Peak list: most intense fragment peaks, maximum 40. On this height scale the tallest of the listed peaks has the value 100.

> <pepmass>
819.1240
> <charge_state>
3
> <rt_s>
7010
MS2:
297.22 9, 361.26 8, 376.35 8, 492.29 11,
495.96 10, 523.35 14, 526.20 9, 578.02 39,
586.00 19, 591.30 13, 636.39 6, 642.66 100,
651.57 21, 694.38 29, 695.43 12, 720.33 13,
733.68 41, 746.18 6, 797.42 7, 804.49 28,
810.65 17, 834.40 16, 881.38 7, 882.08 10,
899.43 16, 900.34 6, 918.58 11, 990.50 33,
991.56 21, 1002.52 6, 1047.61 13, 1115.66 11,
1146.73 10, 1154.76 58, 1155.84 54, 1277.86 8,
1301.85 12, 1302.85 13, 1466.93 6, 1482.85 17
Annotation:
899.43	y(8)
1154.76	y(11)
578.02	y(11)^2
733.68	y(14)^2
797.42	y(15)^2
526.20	b(4)
694.38	b(6)
990.50	b(9)
495.96	b(9)^2
1301.85	b(12)
651.57	b(12)^2
586.00	b(11)-H2O^2
918.58	b(18)-H2O^2
834.40	a(8)
695.43	b(6) iso1
900.34	y(8) iso1
991.56	b(9) iso1
1155.84	y(11) iso1
Peptide: (tmt)-GAPAPAPAQPTIPSAPSLADLQR
Match confidence: 0.90
Could also be: nothing close
Formula: C106[13C]4H180N29[15N]O33
Theoretical neutral mass: 2454.3434 Da
Precursor mass error: +2.8 ppm
Explained intensity: 55%
Bond coverage: 6 of 22
Species: Paratrimastix pyriformis
Order taken from the database: G1-A4, P5-A6, P7-A8, P10-I12, P13-A15, P16-R23

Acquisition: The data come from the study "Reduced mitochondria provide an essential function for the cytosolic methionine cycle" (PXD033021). The sample comes from Paratrimastix pyriformis. Conditions of this sample: material: cells; tmt channels: differential centrifugation subcellular fractions (LOPIT). Protease for the digest: trypsin. The spectra come from Orbitrap Fusion, and fragmentation was by CID. Low-resolution MS/MS; allow 0.5 m/z on fragment masses.